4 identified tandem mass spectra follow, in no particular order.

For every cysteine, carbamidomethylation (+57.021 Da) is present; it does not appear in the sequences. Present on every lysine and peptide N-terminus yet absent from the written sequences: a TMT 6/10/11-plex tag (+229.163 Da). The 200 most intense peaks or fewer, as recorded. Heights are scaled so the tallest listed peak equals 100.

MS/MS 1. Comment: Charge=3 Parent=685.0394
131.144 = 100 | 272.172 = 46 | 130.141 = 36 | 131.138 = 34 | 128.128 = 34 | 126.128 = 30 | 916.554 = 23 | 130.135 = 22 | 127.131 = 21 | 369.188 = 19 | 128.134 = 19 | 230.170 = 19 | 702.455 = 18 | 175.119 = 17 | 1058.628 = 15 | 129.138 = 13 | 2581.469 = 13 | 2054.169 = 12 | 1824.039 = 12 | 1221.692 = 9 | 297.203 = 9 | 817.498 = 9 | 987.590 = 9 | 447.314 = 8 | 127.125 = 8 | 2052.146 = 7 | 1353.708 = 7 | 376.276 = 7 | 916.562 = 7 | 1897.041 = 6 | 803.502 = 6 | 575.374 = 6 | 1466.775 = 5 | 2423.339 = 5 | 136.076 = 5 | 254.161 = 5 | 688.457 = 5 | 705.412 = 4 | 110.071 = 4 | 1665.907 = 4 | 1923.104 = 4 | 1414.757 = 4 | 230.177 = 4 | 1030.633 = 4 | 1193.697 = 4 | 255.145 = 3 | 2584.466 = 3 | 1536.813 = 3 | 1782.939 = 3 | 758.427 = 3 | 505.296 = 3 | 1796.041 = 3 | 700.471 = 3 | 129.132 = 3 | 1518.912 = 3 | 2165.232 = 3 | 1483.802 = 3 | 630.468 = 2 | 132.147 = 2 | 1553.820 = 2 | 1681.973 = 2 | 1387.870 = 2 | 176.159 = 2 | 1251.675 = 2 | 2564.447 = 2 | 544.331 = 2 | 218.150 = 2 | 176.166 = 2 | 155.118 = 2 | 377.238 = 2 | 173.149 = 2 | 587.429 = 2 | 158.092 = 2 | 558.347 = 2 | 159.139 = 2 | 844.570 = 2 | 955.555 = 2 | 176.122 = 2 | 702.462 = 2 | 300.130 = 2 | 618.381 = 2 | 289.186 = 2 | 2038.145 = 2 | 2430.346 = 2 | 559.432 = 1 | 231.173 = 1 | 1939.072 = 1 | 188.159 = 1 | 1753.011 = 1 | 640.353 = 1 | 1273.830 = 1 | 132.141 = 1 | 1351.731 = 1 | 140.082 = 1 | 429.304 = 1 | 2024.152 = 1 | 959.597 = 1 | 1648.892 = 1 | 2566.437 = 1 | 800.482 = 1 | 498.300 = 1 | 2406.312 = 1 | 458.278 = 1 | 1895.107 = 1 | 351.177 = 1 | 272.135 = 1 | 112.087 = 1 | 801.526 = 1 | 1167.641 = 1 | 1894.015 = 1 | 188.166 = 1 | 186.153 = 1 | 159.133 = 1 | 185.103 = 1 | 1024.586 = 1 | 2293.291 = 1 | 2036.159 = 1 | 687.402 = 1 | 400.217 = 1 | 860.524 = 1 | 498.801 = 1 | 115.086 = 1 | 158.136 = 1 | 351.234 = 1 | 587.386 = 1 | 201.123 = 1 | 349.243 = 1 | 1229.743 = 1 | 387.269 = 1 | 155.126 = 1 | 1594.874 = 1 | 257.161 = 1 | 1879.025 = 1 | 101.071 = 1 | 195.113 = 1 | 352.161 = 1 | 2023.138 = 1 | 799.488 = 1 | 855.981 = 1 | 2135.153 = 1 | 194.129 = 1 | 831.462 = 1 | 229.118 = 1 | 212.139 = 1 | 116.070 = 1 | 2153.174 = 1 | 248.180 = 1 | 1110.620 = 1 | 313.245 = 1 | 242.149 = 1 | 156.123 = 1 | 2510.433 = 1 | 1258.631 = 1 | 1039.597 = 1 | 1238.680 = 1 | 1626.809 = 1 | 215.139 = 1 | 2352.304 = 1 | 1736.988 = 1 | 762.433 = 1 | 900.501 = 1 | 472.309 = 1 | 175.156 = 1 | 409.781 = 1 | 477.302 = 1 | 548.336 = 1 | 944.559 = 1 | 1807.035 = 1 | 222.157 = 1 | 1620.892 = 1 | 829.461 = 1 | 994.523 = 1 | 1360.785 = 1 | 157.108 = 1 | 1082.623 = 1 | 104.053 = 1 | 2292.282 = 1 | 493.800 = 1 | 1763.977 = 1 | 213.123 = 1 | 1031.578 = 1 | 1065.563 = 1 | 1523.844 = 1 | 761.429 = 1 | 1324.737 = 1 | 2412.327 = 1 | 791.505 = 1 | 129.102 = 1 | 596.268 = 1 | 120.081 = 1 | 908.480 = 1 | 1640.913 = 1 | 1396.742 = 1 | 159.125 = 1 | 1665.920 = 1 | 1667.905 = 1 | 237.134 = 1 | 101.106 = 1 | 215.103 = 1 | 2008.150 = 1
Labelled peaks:
175.119,y1
272.172,y2
640.353,y5
377.238,b1
505.296,b2
618.381,b3
705.412,b4
955.555,b6
157.108,y1-H2O
158.092,y1-NH3
254.161,y2-H2O
255.145,y2-NH3
369.188,y3-H2O
687.402,b4-H2O
800.482,b5-H2O
1396.742,b10-NH3
1648.892,b12-H2O
349.243,a1
477.302,a2
101.071,imm Q
110.071,imm H
112.087,imm R-NH3
120.081,imm F
230.170,cleaved tag
126.128,reporter
127.125,reporter
127.131,reporter
128.128,reporter
128.134,reporter
129.132,reporter
129.138,reporter
130.135,reporter
130.141,reporter
131.138,reporter
131.144,reporter
132.141,reporter isotope
132.147,reporter isotope
176.122,y1 isotope
231.173,cleaved tag isotope
Top candidate: FQLSIHTLEDPRDPR 0.98
Molecular formula: C88[13C]4H146N25[15N]O27 | Residues whose order the peaks leave open: I5-H6, T7-D10, P11-D13

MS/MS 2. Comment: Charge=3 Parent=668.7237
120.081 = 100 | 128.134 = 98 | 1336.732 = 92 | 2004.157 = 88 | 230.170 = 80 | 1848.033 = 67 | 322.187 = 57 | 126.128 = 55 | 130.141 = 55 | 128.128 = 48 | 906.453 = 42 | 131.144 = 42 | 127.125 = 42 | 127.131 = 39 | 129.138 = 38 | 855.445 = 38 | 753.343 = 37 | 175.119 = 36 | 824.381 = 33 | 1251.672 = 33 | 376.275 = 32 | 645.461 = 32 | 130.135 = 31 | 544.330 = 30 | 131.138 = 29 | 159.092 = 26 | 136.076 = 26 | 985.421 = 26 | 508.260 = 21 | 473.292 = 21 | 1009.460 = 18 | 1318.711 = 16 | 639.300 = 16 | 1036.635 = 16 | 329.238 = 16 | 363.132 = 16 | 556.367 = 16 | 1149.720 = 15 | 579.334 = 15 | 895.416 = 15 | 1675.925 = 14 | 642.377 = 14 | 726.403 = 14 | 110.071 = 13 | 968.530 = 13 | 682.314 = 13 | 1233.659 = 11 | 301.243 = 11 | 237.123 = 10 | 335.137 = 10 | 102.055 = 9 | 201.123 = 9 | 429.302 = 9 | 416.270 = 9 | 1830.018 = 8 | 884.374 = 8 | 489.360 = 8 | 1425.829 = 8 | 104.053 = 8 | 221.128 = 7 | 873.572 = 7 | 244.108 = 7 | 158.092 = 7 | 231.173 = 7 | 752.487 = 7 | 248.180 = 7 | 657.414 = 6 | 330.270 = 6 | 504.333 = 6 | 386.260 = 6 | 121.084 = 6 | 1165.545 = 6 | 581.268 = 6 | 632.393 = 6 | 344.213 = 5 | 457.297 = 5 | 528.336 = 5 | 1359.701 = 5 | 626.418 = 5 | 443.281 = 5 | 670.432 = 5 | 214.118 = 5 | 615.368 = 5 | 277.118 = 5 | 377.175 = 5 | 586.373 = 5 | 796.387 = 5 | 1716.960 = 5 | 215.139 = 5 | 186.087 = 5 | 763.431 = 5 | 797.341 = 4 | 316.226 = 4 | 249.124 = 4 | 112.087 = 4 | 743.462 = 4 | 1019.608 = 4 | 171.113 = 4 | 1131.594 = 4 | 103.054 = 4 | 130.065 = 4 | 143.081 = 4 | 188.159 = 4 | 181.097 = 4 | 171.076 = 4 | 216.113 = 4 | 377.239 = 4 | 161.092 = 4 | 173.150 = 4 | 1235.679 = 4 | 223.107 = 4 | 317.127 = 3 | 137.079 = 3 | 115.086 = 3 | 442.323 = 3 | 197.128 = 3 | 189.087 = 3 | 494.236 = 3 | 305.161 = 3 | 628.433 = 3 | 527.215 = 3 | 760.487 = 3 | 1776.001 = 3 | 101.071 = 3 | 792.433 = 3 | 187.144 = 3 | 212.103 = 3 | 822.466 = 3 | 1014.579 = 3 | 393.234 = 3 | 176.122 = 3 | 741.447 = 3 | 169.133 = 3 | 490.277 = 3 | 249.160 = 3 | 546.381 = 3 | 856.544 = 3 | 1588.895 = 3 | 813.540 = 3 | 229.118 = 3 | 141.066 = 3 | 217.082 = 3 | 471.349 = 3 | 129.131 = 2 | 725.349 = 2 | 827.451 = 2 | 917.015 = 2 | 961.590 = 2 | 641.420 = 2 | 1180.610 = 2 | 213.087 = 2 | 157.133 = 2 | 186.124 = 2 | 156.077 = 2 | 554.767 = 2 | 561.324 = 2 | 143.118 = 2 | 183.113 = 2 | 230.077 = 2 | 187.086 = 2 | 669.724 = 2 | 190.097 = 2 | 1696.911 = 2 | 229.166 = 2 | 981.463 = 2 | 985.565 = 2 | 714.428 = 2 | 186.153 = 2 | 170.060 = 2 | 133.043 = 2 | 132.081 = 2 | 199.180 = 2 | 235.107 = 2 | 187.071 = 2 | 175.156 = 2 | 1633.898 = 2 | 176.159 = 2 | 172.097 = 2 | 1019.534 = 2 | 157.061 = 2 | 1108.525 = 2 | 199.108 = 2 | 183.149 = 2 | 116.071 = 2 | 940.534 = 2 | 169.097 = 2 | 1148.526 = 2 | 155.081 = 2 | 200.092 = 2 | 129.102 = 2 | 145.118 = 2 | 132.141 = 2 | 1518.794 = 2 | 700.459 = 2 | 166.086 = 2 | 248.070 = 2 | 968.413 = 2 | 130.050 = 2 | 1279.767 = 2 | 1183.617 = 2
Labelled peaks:
175.119,y1
645.461,y3
760.487,y4
873.572,y5
1036.635,y6
1149.720,y7
1425.829,y9
1588.895,y10
1675.925,y11
329.238,b1
416.270,b2
579.334,b3
726.403,b4
855.445,b5
968.530,b6
1131.594,b7
1359.701,b9
1716.960,b10
158.092,y1-NH3
628.433,y3-NH3
743.462,y4-NH3
856.544,y5-NH3
1019.608,y6-NH3
561.324,b3-H2O
301.243,a1
827.451,a5
940.534,a6
2004.157,precursor
527.215,int(SYFE)
586.373,int(LDK)
102.055,imm E
112.087,imm R-NH3
120.081,imm F
136.076,imm Y
230.170,cleaved tag
126.128,reporter
127.125,reporter
127.131,reporter
128.128,reporter
128.134,reporter
129.131,reporter
129.138,reporter
130.135,reporter
130.141,reporter
131.138,reporter
131.144,reporter
121.084,imm F isotope
132.141,reporter isotope
137.079,imm Y isotope
176.122,y1 isotope
231.173,cleaved tag isotope
Top candidate: VSYFEIYLDKIR 0.99
Molecular formula: C90[13C]8H152N18[15N]2O24 | Residues whose order the peaks leave open: none

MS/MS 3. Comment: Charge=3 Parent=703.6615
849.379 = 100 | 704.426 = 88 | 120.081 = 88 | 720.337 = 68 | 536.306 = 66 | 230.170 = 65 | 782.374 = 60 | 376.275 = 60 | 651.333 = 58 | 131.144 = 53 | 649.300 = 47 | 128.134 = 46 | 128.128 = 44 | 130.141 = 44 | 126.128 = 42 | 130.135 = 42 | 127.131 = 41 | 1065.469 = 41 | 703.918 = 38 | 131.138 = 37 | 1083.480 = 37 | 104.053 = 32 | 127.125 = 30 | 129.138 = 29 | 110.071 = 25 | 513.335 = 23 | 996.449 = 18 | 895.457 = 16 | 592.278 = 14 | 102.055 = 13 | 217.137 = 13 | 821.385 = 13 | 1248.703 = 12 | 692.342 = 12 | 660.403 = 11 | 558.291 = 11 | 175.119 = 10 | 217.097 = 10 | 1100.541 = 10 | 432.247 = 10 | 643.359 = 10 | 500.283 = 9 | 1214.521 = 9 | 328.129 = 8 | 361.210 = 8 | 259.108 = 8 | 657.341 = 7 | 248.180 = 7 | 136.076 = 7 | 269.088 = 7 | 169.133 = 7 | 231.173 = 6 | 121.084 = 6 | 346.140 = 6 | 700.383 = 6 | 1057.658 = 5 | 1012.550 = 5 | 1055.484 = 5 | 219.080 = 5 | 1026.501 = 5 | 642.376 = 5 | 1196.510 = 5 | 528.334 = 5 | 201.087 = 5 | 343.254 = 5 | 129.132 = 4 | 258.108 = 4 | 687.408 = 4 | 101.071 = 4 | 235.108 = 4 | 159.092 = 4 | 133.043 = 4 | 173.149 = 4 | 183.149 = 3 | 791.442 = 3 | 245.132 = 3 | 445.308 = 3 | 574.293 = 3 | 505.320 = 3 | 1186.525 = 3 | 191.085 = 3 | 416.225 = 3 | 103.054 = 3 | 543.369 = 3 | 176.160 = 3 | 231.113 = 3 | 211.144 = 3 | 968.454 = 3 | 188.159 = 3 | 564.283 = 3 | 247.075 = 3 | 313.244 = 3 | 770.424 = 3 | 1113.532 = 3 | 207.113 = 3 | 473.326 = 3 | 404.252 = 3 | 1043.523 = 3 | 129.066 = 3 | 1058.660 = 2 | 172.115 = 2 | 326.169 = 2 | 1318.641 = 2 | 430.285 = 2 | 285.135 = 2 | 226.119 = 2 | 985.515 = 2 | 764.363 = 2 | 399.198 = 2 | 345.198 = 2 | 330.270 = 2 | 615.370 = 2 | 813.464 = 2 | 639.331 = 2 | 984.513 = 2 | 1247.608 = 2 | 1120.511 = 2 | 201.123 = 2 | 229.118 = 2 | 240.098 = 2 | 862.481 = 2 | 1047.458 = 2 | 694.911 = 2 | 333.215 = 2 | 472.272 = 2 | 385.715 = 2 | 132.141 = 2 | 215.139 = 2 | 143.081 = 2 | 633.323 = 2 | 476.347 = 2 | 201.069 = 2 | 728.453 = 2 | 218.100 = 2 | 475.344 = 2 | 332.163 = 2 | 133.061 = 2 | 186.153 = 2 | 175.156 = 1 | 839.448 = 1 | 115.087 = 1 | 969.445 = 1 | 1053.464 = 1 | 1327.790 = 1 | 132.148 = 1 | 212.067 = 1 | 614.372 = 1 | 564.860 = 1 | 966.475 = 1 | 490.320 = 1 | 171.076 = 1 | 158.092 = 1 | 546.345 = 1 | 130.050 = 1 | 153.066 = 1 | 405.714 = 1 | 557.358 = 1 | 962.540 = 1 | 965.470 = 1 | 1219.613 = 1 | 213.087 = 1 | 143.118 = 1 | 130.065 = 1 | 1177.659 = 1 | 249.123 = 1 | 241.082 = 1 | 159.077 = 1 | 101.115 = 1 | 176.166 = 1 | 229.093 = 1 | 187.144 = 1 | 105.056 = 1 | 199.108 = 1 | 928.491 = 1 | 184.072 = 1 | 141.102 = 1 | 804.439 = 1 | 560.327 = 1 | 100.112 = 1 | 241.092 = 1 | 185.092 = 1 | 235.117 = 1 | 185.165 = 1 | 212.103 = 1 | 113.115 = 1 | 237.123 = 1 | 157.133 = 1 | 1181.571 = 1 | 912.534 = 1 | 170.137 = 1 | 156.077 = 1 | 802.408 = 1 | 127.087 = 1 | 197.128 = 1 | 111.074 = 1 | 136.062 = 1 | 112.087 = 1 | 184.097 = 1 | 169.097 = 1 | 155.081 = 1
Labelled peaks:
376.275,y1
536.306,y2
651.333,y3
326.169,y3^2
782.374,y4
895.457,y5
1026.501,y6
1113.532,y7
361.210,b1
432.247,b2
592.278,b3
649.300,b4
720.337,b5
849.379,b6
996.449,b7
1083.480,b8
1214.521,b9
633.323,y3-H2O
764.363,y4-H2O
1065.469,b8-H2O
1196.510,b9-H2O
333.215,a1
404.252,a2
564.283,a3
692.342,a5
821.385,a6
968.454,a7
1055.484,a8
1186.525,a9
101.071,int(GA-CO)
129.066,int(GA)
191.085,int(SM-CO)
201.069,int(SM-H2O)
201.087,int(AE)
207.113,int(FS-CO)
217.097,int(FS-H2O)
217.137,int(MI-CO)
219.080,int(SM)
235.108,int(FS)
240.098,int(GAE-H2O)
245.132,int(MI)
247.075,int(MD)
258.108,int(GAE)
332.163,int(SMI)
102.055,imm E
104.053,imm M
120.081,imm F
133.043,imm C(cam)
230.170,cleaved tag
126.128,reporter
127.125,reporter
127.131,reporter
128.128,reporter
128.134,reporter
129.132,reporter
129.138,reporter
130.135,reporter
130.141,reporter
131.138,reporter
131.144,reporter
105.056,imm M isotope
121.084,imm F isotope
132.141,reporter isotope
132.148,reporter isotope
218.100,int(FS-H2O) isotope
231.173,cleaved tag isotope
Top candidate: MACGAEFSMIMDCK 0.99
Molecular formula: C82[13C]8H147N19[15N]2O26S5 | Residues whose order the peaks leave open: none

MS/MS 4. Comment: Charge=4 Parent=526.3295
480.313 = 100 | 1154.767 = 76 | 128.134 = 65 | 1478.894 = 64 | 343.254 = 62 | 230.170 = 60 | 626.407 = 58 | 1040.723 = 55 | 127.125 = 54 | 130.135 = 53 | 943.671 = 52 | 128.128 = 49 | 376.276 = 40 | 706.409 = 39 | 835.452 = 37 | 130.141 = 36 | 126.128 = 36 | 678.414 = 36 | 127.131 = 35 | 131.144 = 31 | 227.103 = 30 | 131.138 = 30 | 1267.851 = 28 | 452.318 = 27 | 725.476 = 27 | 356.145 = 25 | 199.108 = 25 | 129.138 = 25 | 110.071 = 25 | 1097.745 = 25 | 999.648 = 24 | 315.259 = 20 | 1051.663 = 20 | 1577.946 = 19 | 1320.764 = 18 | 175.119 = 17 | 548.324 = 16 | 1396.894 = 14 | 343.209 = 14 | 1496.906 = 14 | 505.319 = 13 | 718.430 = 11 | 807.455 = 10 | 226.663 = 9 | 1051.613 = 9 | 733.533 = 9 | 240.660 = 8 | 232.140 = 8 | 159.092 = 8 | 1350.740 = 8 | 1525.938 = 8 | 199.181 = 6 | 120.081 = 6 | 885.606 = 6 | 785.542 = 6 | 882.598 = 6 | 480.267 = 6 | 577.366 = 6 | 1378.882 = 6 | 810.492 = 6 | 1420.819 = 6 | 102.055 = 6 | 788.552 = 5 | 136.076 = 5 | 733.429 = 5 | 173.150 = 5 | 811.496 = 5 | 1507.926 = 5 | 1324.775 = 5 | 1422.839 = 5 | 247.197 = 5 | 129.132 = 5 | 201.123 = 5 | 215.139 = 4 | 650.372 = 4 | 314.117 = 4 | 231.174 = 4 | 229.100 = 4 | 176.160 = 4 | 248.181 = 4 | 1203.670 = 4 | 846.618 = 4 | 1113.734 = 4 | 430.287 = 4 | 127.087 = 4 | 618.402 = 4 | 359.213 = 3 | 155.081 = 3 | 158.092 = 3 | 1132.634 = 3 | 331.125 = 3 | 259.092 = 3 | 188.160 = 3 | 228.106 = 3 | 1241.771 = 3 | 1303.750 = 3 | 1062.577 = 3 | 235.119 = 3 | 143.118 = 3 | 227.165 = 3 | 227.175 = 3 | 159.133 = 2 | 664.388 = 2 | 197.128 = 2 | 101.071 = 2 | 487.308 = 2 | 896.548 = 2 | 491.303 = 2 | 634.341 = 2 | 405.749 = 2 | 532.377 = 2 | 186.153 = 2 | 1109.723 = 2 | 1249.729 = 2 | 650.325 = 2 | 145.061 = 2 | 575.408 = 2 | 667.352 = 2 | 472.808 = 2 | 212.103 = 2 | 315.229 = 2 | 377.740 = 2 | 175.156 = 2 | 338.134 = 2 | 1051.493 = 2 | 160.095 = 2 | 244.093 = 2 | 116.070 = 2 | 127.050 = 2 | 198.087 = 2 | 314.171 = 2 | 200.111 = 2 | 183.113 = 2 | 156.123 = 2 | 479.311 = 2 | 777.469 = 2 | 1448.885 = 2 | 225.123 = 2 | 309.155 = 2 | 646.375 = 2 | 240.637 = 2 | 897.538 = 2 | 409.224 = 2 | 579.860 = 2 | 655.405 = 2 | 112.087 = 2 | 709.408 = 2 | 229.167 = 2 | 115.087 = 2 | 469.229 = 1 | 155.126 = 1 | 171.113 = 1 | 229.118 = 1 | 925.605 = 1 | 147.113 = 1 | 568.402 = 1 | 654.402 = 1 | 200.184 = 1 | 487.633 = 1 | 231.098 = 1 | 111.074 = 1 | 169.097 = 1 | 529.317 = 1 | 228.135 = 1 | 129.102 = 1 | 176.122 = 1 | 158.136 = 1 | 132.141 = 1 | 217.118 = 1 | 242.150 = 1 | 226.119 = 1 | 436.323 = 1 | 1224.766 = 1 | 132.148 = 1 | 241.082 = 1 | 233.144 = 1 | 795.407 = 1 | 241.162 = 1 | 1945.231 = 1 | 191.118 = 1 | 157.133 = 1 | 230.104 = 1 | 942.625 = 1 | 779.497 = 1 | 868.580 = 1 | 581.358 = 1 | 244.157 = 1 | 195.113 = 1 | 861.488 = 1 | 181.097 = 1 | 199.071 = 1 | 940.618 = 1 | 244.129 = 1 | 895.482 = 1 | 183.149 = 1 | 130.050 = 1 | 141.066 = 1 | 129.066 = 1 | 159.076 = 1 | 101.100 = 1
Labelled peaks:
376.276,y1
733.533,y2
846.618,y3
943.671,y4
315.229,y4^3
1040.723,y5
1097.745,y6
1154.767,y7
1267.851,y8
1396.894,y9
1525.938,y10
343.254,b1
480.313,b2
240.660,b2^2
577.366,b3
706.409,b4
835.452,b5
1062.577,b8
1378.882,y9-H2O
1507.926,y10-H2O
409.224,b5-H2O^2
315.259,a1
452.318,a2
678.414,a4
807.455,a5
127.087,int(GP-CO)
143.118,int(LG-CO)
155.081,int(GP)
171.113,int(LG)
195.113,int(PP)
199.108,int(PE-CO)
212.103,int(GGP)
227.103,int(PE)
228.135,int(LGG)
231.098,int(EE-CO)
235.119,int(HP)
241.082,int(EE-H2O)
259.092,int(EE)
309.155,int(GGPP)
338.134,int(PEE-H2O)
356.145,int(PEE)
469.229,int(PEEL)
568.402,int(PLK)
102.055,imm E
110.071,imm H
230.170,cleaved tag
126.128,reporter
127.125,reporter
127.131,reporter
128.128,reporter
128.134,reporter
129.132,reporter
129.138,reporter
130.135,reporter
130.141,reporter
131.138,reporter
131.144,reporter
111.074,imm H isotope
132.141,reporter isotope
132.148,reporter isotope
200.111,int(PE-CO) isotope
228.106,int(PE) isotope
231.174,cleaved tag isotope
241.162,b2^2 isotope
Top candidate: LHPEELGGPPLKK 0.99
Molecular formula: C89[13C]12H167N20[15N]3O24 | Residues whose order the peaks leave open: none

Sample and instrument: The sample comes from Homo sapiens. Proteolysis was carried out with trypsin. Tandem mass spectra were obtained on Q Exactive HF-X. Note that fragments of known charge are reported as if singly charged.